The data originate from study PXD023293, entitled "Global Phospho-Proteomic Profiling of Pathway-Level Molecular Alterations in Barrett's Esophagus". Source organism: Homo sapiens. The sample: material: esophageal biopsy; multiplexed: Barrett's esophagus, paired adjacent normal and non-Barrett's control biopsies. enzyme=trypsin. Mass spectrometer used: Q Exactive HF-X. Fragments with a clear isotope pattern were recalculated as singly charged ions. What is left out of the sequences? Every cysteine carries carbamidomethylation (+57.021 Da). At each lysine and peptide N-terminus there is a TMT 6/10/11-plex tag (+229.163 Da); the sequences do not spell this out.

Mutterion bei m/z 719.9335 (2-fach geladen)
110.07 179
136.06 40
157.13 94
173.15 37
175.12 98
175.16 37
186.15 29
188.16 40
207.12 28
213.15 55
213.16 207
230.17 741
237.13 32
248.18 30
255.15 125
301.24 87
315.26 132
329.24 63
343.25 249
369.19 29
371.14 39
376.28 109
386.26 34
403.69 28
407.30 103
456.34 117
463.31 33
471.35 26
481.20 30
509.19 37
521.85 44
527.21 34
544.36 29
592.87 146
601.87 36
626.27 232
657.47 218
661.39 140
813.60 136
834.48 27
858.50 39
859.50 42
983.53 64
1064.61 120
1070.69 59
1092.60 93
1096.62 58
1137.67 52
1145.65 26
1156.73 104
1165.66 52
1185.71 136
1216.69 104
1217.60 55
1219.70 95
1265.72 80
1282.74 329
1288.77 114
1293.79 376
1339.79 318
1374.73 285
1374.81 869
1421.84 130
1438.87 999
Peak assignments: 255.15: y2 +HV; 369.19: y3 +N; 626.27: y5 +PC; 983.53: y6 +K; 1096.62: y7 +I; 343.25: b1 +I; 456.34: b2 +I; 813.60: b3 +K; 1070.69: b5 +PC; 592.87: b6(2+) +N; 661.39: b7(2+) +H; 237.13: y2-H2O; 315.26: a1; 1438.87: parent; 110.07: Imm-H; 230.17: whole tag
Top candidate: IIKPCNHV [99%]
Formula: C59[13C]8H113N15[15N]2O15S; Calculated monoisotopic mass: 1437.8532 Da; Precursor error: -0.5 ppm; Neutral mass: 1437.852 Da